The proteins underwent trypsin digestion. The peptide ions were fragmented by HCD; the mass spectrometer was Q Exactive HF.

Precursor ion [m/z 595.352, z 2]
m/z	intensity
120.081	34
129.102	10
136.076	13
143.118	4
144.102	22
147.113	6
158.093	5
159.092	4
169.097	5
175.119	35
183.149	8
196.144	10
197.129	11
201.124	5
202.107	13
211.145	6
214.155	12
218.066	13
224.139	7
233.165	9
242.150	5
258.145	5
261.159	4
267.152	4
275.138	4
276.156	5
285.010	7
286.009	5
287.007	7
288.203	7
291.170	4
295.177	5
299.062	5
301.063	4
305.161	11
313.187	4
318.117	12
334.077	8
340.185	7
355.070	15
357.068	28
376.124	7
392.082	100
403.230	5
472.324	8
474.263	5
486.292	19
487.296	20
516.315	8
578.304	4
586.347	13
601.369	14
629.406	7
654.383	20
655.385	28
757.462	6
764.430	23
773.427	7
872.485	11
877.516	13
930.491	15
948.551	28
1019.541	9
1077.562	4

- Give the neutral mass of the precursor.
  1188.689 Da, obtained as 2 × (m/z − 1.00728).

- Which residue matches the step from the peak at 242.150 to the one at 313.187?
  Here the gap is 71.037, a match for alanine (A) with its residue mass of 71.037.

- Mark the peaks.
  175.119 (y1 +R), 288.203 (y2 +I), 472.324 (y4 +AL), 601.369 (y5 +E), 764.430 (y6 +Y), 877.516 (y7 +L), 948.551 (y8 +A), 242.150 (b2 +QL), 313.187 (b3 +A), 158.093 (y1-NH3), 224.139 (b2-H2O), 295.177 (b3-H2O), 214.155 (a2), 586.347 (precursor-H2O 2+), 136.076 (Y immonium)

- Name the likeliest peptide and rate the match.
  QLALYEALIR (prob. 0.99)

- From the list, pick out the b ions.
  b2 and b3.